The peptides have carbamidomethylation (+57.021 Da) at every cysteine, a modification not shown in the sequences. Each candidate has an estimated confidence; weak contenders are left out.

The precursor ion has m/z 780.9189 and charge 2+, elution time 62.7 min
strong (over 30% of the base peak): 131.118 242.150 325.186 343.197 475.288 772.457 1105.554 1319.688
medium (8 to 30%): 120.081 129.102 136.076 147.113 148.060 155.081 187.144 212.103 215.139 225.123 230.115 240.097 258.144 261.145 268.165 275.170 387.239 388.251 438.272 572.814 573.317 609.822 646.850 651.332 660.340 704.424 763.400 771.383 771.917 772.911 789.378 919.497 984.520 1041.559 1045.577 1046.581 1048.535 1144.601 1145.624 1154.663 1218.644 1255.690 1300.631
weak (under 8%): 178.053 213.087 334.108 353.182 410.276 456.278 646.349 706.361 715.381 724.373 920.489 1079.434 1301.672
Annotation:
- 147.113: y_1
- 275.170: y_2
- 388.251: y_3
- 475.288: y_4
- 772.457: y_7
- 919.497: y_8
- 1048.535: y_9
- 1105.554: y_10
- 1218.644: y_11
- 609.822: y_11++
- 1319.688: y_12
- 660.340: y_12++
- 724.373: y_13++
- 242.150: b_2
- 343.197: b_3
- 456.278: b_4
- 789.378: b_7
- 129.102: y_1-H2O
- 258.144: y_2-NH3
- 1041.559: y_10-CH4SO
- 1255.690: y_12-CH4SO
- 1301.672: y_12-H2O
- 651.332: y_12-H2O++
- 715.381: y_13-H2O++
- 225.123: b_2-NH3
- 325.186: b_3-H2O
- 438.272: b_4-H2O
- 771.917: prec-H2O++
- 187.144: internal TL-CO
- 212.103: internal QT-H2O
- 215.139: internal TL
- 230.115: internal QT
- 334.108: internal GEM[Oxidation]
Candidate: IQTLGEM[Oxidation]PTVSIQK
Conf.: 99%
Modified residues: oxidation on M7 | Formula: C67H117N17O23S | Theoretical neutral mass: 1559.8229 Da | Mass error: +0.2 ppm | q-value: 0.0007 | From protein: Adenylyl cyclase-associated protein (WBGene00273298, A0A2A6C6V5) | Position in protein: 1053-1066 | Taxon: Pristionchus pacificus | Neutral mass: 1559.823 Da

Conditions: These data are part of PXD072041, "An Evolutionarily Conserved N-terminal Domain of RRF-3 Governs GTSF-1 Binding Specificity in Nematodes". Species in the dataset: Caenorhabditis briggsae and Pristionchus pacificus. The study tests whether the nematode GTSF-1 binds the RNA-dependent RNA polymerase RRF-3, rather than PIWI, across nematode species, and maps the binding domain. Immunoprecipitation with mass spectrometry of GTSF-1 from gravid adult lysates of C. briggsae and P. pacificus was compared with rabbit IgG control pull-downs or gtsf-1 deletion animals, with 4 biological replicates. Sample conditions: material: whole animals (gravid adults); genotype: wild type; treatment: IgG control (rabbit IgG); time: adult; extract: immunoprecipitation. Digest: trypsin. Acquired on Q Exactive Plus with HCD.